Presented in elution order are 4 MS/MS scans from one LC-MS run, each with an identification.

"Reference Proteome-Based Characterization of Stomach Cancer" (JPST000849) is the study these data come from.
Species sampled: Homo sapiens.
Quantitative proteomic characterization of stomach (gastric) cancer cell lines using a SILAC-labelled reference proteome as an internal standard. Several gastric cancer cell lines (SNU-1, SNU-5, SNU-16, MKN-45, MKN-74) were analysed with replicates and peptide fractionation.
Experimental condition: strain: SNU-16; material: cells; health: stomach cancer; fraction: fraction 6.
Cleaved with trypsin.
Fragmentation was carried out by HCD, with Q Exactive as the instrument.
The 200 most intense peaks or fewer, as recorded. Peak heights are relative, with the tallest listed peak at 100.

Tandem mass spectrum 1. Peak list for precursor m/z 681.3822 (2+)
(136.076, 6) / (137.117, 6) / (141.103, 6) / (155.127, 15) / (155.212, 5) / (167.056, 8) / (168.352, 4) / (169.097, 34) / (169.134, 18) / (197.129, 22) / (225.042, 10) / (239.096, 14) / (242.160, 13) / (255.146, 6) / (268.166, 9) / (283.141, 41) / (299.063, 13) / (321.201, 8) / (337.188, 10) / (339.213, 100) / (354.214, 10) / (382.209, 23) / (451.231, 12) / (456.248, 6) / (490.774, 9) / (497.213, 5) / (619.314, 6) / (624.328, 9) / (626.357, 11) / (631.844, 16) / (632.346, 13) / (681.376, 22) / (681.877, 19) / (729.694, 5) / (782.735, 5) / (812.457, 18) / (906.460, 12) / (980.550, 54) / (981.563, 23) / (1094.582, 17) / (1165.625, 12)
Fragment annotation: y1 +K[+8.0142] = 155.127, y2 +S = 242.160, y3 +P = 339.213, y6 +STV = 626.357, y8 +SV = 812.457, y10 +PA = 980.550, y10²⁺ = 490.774, y11 +N = 1094.582, y12 +A = 1165.625, y13²⁺ +P = 631.844, b2 +VP = 197.129, b3 +A = 268.166, b4 +N = 382.209, y1-H2O = 137.117, y3-H2O = 321.201, y7-H2O²⁺ = 354.214, b7-H2O = 619.314, b10-H2O = 906.460, a2 = 169.134, precursor²⁺ = 681.376, int(PA-CO) = 141.103, int(PA) = 169.097, int(PAN) = 283.141, int(PANPA) = 451.231, y13²⁺ iso1 = 632.346, precursor²⁺ iso1 = 681.877
Sequence: VPANPASVSTVPSK[+8.0142]
Certainty: 99%
Mods: a heavy SILAC label on K14
Bonds covered: 9 of 13
Measured neutral mass: 1360.750 Da

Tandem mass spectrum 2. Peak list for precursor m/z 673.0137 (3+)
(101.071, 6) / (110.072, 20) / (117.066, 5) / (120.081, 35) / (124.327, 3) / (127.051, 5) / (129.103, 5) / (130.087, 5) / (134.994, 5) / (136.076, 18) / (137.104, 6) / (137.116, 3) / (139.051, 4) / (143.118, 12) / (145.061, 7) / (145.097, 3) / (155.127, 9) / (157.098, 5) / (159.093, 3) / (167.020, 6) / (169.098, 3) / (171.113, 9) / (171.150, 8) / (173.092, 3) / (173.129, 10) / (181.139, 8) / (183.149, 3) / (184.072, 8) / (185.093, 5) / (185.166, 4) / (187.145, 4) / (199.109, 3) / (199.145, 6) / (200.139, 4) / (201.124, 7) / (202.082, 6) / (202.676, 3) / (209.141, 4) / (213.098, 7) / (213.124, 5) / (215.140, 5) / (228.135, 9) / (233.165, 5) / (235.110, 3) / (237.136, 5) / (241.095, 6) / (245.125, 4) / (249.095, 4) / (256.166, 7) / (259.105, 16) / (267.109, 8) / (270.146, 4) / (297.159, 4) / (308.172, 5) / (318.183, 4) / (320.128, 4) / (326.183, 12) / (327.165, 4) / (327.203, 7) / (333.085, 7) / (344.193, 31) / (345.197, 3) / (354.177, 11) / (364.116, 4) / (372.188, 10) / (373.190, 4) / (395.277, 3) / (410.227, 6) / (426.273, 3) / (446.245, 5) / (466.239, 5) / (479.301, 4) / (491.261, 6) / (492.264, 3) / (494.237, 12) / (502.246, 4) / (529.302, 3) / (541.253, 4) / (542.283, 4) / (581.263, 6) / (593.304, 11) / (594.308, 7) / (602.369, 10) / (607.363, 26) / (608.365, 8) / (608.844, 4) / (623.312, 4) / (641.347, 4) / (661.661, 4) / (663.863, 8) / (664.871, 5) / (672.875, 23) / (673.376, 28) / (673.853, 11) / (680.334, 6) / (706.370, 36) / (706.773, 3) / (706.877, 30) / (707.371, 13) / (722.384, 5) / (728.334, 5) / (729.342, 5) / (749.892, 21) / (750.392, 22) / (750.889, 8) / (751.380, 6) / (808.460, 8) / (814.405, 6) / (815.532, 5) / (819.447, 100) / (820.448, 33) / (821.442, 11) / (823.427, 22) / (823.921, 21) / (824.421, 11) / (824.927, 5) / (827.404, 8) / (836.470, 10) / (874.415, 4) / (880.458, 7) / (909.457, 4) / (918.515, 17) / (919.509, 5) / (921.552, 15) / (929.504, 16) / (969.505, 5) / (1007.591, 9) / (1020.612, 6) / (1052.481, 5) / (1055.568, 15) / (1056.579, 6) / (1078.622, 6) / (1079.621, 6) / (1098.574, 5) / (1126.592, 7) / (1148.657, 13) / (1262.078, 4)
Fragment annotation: y1 +R[+6.0201] = 181.139, y4 +LGQ = 479.301, y6 +GA = 607.363, y7 +D = 722.384, y8 +P = 819.447, y8²⁺ = 410.227, y9 +V = 918.515, y10 +H = 1055.568, y11 +A = 1126.592, y14²⁺ +PST = 706.370, y15²⁺ +S = 749.892, y16²⁺ +F = 823.427, b2 +GS = 145.061, b3 +G = 202.082, b4 +G = 259.105, b5 +L = 372.188, y16-H2O²⁺ = 814.405, b2-H2O = 127.051, b3-H2O = 184.072, b4-H2O = 241.095, b5-H2O = 354.177, b12-H2O²⁺ = 541.253, a2 = 117.066, a5 = 344.193, int(GL-CO) = 143.118, int(TA-CO) = 145.097, int(SP-CO) = 157.098, int(GL) = 171.113, int(TA) = 173.092, int(SP) = 185.093, int(HV-CO) = 209.141, int(GGL) = 228.135, int(FS) = 235.110, int(HV) = 237.136, int(AHV) = 308.172, int(GLF) = 318.183, int(PSTAH) = 494.237, int(PSTAHV) = 593.304, immonium Q = 101.071, immonium H = 110.072, immonium F = 120.081, a5 iso1 = 345.197, b5 iso1 = 373.190, int(PSTAHV) iso1 = 594.308, y6 iso1 = 608.365, y14²⁺ iso1 = 706.877, y15²⁺ iso1 = 750.392, y15²⁺ iso2 = 750.889, y8 iso1 = 820.448, y16²⁺ iso1 = 823.921, y16²⁺ iso2 = 824.421, y16²⁺ iso3 = 824.927, y10 iso1 = 1056.579
Sequence: GSGGLFSPSTAHVPDGALGQR[+6.0201]
Certainty: 99%
Mods: a heavy SILAC label on R21
Bonds covered: 14 of 20
Measured neutral mass: 2016.019 Da

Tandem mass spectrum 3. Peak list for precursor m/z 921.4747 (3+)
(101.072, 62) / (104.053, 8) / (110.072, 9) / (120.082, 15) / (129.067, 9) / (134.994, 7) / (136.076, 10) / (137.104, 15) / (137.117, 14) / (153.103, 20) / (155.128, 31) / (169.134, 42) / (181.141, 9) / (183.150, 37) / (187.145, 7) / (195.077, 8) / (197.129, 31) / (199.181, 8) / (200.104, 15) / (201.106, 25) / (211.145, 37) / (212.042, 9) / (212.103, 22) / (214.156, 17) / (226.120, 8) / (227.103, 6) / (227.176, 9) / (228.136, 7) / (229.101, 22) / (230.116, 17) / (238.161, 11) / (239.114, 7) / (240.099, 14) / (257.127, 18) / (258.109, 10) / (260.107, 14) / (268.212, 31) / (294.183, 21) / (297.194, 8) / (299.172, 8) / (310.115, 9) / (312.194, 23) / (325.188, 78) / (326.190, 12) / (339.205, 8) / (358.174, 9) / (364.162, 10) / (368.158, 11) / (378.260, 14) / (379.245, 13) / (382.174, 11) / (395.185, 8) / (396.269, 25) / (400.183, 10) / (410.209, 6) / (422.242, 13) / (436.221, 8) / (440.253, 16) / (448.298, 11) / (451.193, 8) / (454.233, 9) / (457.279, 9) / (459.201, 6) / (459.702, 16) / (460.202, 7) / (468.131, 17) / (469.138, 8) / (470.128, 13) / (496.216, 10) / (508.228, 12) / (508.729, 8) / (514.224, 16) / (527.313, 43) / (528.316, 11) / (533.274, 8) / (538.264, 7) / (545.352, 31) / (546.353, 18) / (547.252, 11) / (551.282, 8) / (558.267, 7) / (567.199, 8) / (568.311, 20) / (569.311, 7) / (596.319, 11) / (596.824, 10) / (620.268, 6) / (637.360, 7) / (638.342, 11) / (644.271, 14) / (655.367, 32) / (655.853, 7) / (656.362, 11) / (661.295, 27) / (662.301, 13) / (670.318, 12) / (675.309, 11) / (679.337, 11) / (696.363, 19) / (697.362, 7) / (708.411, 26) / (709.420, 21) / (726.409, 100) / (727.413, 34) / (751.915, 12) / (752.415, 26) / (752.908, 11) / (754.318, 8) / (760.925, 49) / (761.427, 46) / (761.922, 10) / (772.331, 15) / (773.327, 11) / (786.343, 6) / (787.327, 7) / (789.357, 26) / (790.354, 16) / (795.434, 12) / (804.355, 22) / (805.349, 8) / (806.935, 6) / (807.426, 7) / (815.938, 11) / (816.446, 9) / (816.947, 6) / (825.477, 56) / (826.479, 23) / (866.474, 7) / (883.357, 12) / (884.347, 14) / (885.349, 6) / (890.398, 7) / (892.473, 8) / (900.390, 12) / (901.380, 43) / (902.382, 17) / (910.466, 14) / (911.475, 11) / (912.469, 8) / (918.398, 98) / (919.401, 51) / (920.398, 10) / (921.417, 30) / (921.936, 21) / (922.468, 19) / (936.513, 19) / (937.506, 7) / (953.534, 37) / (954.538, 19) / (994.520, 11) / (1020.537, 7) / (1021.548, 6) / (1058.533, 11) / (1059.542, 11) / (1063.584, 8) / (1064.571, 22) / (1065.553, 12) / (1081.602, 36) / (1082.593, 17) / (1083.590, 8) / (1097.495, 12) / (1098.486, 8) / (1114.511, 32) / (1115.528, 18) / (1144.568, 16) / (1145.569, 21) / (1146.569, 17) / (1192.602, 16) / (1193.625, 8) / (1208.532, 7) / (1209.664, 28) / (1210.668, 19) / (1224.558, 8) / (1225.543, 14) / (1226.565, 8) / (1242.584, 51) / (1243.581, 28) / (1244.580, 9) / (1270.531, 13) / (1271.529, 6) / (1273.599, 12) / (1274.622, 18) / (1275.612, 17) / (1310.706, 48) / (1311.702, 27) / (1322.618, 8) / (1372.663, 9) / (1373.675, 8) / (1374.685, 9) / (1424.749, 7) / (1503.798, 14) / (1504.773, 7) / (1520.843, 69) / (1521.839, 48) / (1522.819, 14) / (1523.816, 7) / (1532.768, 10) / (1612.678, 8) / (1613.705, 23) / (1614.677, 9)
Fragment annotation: y1 +K[+8.0142] = 155.128, y2 +L = 268.212, y3 +Q = 396.269, y4 +M = 527.313, y5 +Q = 655.367, y6 +A = 726.409, y7 +V = 825.477, y8 +Q = 953.534, y9 +Q = 1081.602, y10 +Q = 1209.664, y11 +T = 1310.706, y11²⁺ = 655.853, y13 +PL = 1520.843, y13²⁺ = 760.925, b2 +NP = 212.103, b4 +ST = 400.183, b5 +N = 514.224, b6 +F = 661.295, b7 +Q = 789.357, b8 +E = 918.398, b10 +PV = 1114.511, b11 +Q = 1242.584, y1-H2O = 137.117, y3-H2O = 378.260, y3-NH3 = 379.245, y5-NH3 = 638.342, y8-NH3 = 936.513, y9-NH3 = 1064.571, y13-NH3 = 1503.798, y13-H2O²⁺ = 751.915, y13-NH3²⁺ = 752.415, y14-H2O²⁺ = 815.938, b2-NH3 = 195.077, b4-H2O = 382.174, b5-H2O = 496.216, b6-NH3 = 644.271, b7-NH3 = 772.331, b8-H2O = 900.390, b8-NH3 = 901.380, b10-NH3 = 1097.495, b11-H2O = 1224.558, b11-NH3 = 1225.543, b12-NH3 = 1322.618, a8 = 890.398, int(PV-CO) = 169.134, int(PL-CO) = 183.150, int(PV) = 197.129, int(AQ) = 200.104, int(PL) = 211.145, int(QP) = 226.120, int(EP) = 227.103, int(VQ) = 228.136, int(TQ) = 230.116, int(QE-H2O) = 240.099, int(QQ) = 257.127, int(QE) = 258.109, int(QM) = 260.107, int(PLT-H2O) = 294.183, int(QVA) = 299.172, int(PLT) = 312.194, int(PVQ) = 325.188, int(QPL) = 339.205, int(TQQ) = 358.174, int(PVQP) = 422.242, int(QPLT) = 440.253, int(QEPV) = 454.233, int(AQMQ) = 459.201, int(PSTNF) = 547.252, int(PLTQQ) = 568.311, int(PSTNFQ) = 675.309, immonium Q = 101.072, immonium M = 104.053, immonium F = 120.082, int(PVQ) iso1 = 326.190, y4 iso1 = 528.316, int(PLTQQ) iso1 = 569.311, b6 iso1 = 662.301, y6 iso1 = 727.413, y13²⁺ iso1 = 761.427, y13²⁺ iso2 = 761.922, b7 iso1 = 790.354, y14-H2O²⁺ iso1 = 816.446, y14-H2O²⁺ iso2 = 816.947, y7 iso1 = 826.479, b8-NH3 iso1 = 902.382, b8 iso1 = 919.401, b8 iso2 = 920.398, y8 iso1 = 954.538, y10 iso1 = 1210.668, b11 iso1 = 1243.581, b11 iso2 = 1244.580, y11 iso1 = 1311.702, y13 iso1 = 1521.839
Sequence: NPSTNFQEPVQPLTQQQVAQMQLK[+8.0142]
Certainty: 99%
Mods: a heavy SILAC label on K24
Bonds covered: 19 of 23
Measured neutral mass: 2761.402 Da

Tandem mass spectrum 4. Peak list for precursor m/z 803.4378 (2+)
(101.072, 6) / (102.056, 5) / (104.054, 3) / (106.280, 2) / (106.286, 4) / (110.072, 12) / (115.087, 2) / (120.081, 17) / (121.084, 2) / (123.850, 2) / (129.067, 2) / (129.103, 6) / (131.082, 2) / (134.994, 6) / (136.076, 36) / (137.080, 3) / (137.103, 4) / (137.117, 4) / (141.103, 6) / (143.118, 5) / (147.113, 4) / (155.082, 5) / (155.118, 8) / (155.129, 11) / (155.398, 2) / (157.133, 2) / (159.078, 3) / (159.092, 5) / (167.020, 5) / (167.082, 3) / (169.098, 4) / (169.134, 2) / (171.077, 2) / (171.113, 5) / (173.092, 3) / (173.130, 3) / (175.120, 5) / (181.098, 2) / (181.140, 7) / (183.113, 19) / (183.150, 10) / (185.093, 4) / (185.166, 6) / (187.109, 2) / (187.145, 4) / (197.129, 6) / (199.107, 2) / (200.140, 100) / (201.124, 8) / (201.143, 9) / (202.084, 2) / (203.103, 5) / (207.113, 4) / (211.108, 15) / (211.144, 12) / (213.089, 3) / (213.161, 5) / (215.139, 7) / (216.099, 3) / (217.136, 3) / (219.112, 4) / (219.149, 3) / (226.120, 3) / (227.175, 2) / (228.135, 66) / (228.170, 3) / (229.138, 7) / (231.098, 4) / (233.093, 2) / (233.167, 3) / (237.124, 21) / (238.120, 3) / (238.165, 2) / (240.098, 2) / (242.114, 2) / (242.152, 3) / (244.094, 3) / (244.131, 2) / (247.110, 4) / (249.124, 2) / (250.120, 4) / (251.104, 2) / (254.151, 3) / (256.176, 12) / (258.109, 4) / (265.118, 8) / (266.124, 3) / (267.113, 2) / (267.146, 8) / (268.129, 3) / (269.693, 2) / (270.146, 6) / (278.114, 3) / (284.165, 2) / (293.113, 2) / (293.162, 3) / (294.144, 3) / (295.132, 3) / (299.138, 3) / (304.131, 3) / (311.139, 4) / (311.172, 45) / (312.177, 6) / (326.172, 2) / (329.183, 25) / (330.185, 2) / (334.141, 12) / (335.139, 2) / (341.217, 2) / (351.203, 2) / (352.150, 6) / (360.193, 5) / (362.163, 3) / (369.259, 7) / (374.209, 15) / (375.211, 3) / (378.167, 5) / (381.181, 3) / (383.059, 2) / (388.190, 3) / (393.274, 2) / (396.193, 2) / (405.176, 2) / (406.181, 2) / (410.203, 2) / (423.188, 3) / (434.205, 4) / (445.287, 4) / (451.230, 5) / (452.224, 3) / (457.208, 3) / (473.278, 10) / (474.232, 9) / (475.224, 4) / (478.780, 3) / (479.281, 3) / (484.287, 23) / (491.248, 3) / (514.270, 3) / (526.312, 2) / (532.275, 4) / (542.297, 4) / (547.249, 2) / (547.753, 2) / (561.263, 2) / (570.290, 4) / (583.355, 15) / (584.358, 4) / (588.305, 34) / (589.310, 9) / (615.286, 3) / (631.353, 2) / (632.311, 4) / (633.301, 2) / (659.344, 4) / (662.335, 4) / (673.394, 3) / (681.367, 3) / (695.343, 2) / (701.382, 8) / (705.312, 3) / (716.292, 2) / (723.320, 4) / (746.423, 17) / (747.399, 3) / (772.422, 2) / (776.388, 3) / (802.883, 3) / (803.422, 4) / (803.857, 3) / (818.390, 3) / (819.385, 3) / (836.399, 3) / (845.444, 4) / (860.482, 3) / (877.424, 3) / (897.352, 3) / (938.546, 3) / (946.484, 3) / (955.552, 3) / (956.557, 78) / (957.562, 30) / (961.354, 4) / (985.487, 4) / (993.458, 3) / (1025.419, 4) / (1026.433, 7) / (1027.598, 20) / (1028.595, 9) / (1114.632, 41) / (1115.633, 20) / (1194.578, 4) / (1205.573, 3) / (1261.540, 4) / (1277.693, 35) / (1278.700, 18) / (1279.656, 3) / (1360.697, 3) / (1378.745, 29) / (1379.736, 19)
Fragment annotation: y1 +K[+8.0142] = 155.129, y2 +T = 256.176, y3 +I = 369.259, y4 +D = 484.287, y5 +V = 583.355, y6 +Y = 746.423, y8 +PL = 956.557, y8²⁺ = 478.780, y9 +A = 1027.598, y10 +S = 1114.632, y11 +Y = 1277.693, y12 +T = 1378.745, b2 +NL = 228.135, b3 +T = 329.183, y1-H2O = 137.117, y2-H2O = 238.165, y8-H2O = 938.546, y12-NH3²⁺ = 681.367, b2-NH3 = 211.108, b3-H2O = 311.172, b4-H2O = 474.232, b4-NH3 = 475.224, b5-H2O = 561.263, b6-H2O = 632.311, a2 = 200.140, int(SA-CO) = 131.082, int(AP-CO) = 141.103, int(SA) = 159.078, int(AP) = 169.098, int(PL-CO) = 183.150, int(LT-CO) = 187.145, int(LT-H2O) = 197.129, int(PL) = 211.144, int(LT) = 215.139, int(YS-H2O) = 233.093, int(TY-CO) = 237.124, int(TY-H2O) = 247.110, int(YS) = 251.104, int(TY) = 265.118, int(TYS-H2O) = 334.141, int(TYS) = 352.150, int(PLY) = 374.209, int(YVD) = 378.167, int(TYSA) = 423.188, int(PLYV) = 473.278, int(LYVD) = 491.248, int(PLYVD) = 588.305, immonium Y = 136.076, immonium Y iso1 = 137.080, a2 iso1 = 201.143, b2 iso1 = 229.138, int(TY) iso1 = 266.124, b3-H2O iso1 = 312.177, b3 iso1 = 330.185, int(PLY) iso1 = 375.211, y8²⁺ iso1 = 479.281, y5 iso1 = 584.358, int(PLYVD) iso1 = 589.310, y8 iso1 = 957.562, y9 iso1 = 1028.595, y10 iso1 = 1115.633, y11 iso1 = 1278.700, y12 iso1 = 1379.736
Sequence: NLTYSAPLYVDITK[+8.0142]
Certainty: 99%
Mods: a heavy SILAC label on K14
Bonds covered: 11 of 13
Measured neutral mass: 1604.861 Da